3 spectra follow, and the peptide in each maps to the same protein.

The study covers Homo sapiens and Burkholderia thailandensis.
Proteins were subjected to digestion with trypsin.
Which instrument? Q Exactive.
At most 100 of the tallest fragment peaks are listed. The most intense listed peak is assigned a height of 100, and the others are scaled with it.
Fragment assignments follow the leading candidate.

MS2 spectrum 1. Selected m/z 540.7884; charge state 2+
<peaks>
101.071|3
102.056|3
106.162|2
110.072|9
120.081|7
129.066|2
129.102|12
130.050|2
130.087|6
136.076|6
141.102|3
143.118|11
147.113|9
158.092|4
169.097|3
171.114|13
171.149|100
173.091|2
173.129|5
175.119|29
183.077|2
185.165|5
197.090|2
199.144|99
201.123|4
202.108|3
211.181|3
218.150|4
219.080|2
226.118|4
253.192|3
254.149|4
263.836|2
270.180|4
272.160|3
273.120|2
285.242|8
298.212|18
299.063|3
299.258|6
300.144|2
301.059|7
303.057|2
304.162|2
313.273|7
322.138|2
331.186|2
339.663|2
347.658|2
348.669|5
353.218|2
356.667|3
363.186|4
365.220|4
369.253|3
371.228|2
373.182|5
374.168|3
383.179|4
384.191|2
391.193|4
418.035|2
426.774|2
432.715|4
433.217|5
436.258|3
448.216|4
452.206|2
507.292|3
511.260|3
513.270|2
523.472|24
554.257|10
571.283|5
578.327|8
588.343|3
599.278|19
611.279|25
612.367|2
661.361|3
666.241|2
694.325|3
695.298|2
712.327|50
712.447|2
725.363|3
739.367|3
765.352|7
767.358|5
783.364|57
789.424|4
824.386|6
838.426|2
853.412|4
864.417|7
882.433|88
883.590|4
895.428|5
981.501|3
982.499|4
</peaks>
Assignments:
175.119 y1 +R
391.193 y3 +TD
554.257 y4 +Y
611.279 y5 +G
712.327 y6 +T
356.667 y6^2
783.364 y7 +A
882.433 y8 +V
981.501 y9 +V
199.144 b2 +VV
298.212 b3 +V
369.253 b4 +A
158.092 y1-NH3
273.120 y2-NH3
373.182 y3-H2O
374.168 y3-NH3
695.298 y6-NH3
347.658 y6-H2O^2
765.352 y7-H2O
383.179 y7-H2O^2
864.417 y8-H2O
432.715 y8-H2O^2
171.149 a2
143.118 internal VA-CO
171.114 internal VA
173.091 internal AT
254.149 internal VAT-H2O
270.180 internal VVA
272.160 internal VAT
322.138 internal TGY
371.228 internal VVAT
136.076 Imm-Y
982.499 y9 M+1
Peptide: VVVATGYTDR
Assignment confidence: almost certain

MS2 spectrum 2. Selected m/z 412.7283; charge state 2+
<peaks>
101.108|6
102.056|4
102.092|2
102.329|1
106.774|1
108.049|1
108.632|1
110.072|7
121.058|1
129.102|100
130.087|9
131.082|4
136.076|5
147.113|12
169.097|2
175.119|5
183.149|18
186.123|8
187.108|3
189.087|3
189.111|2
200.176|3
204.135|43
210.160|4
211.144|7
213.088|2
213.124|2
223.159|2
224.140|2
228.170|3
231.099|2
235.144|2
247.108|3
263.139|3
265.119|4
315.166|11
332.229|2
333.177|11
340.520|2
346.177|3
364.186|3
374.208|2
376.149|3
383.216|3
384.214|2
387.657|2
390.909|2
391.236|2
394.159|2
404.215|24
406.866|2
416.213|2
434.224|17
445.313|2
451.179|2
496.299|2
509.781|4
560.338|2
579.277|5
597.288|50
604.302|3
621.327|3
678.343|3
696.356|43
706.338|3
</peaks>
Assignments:
147.113 y1 +K
204.135 y2 +G
333.177 y3 +E
434.224 y4 +T
597.288 y5 +Y
696.356 y6 +V
228.170 b2 +KV
391.236 b3 +Y
621.327 b5 +TE
678.343 b6 +G
129.102 y1-H2O
130.087 y1-NH3
186.123 y2-H2O
187.108 y2-NH3
315.166 y3-H2O
416.213 y4-H2O
579.277 y5-H2O
210.160 b2-H2O
211.144 b2-NH3
374.208 b3-NH3
604.302 b5-NH3
101.108 a1
200.176 a2
404.215 parent-NH3^2
213.088 internal TE-H2O
231.099 internal TE
235.144 internal VY-CO
247.108 internal YT-H2O
263.139 internal VY
265.119 internal YT
346.177 internal VYT-H2O
364.186 internal VYT
376.149 internal YTE-H2O
394.159 internal YTE
451.179 internal YTEG
102.056 Imm-E
136.076 Imm-Y
Peptide: KVYTEGK
Assignment confidence: almost certain

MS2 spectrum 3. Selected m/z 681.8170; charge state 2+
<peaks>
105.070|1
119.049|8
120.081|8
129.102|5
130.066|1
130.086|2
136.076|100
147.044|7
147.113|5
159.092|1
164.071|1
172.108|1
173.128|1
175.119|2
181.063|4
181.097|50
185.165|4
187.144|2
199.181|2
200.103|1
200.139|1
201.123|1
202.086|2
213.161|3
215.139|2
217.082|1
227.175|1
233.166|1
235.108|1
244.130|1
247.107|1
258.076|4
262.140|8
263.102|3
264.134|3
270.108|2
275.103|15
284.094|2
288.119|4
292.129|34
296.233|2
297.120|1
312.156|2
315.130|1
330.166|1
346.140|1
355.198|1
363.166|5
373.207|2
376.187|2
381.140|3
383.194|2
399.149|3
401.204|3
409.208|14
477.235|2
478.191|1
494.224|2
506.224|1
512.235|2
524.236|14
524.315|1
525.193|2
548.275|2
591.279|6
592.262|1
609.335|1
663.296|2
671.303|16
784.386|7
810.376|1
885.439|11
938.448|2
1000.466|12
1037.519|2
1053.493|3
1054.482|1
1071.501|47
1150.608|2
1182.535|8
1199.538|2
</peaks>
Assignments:
147.113 y1 +K
262.140 y2 +D
409.208 y3 +F
524.236 y4 +D
671.303 y5 +F
784.386 y6 +L
885.439 y7 +T
1000.466 y8 +D
1071.501 y9 +A
292.129 b2 +YQ
363.166 b3 +A
478.191 b4 +D
129.102 y1-H2O
130.086 y1-NH3
244.130 y2-H2O
506.224 y4-H2O
1053.493 y9-H2O
1054.482 y9-NH3
1182.535 y10-NH3
591.279 y10-H2O^2
275.103 b2-NH3
346.140 b3-NH3
264.134 a2
172.108 internal QA-CO
187.144 internal TL-CO
200.103 internal QA
215.139 internal TL
217.082 internal DT
235.108 internal FD-CO
263.102 internal FD
270.108 internal ADT-H2O
288.119 internal ADT
312.156 internal DTL-H2O
315.130 internal QAD
330.166 internal DTL
376.187 internal LFD
401.204 internal ADTL
477.235 internal DTLF
120.081 Imm-F
136.076 Imm-Y
Peptide: YQADTLFDFDK
Assignment confidence: almost certain

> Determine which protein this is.
OmpA family protein (C7S16_1638, A0AAW9CX88, Burkholderia thailandensis).

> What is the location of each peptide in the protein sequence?
YQADTLFDFDK (96-106), VVVATGYTDR (131-140), KVYTEGK (171-177).

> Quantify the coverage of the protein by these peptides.
28 of 224 residues, which is 12%.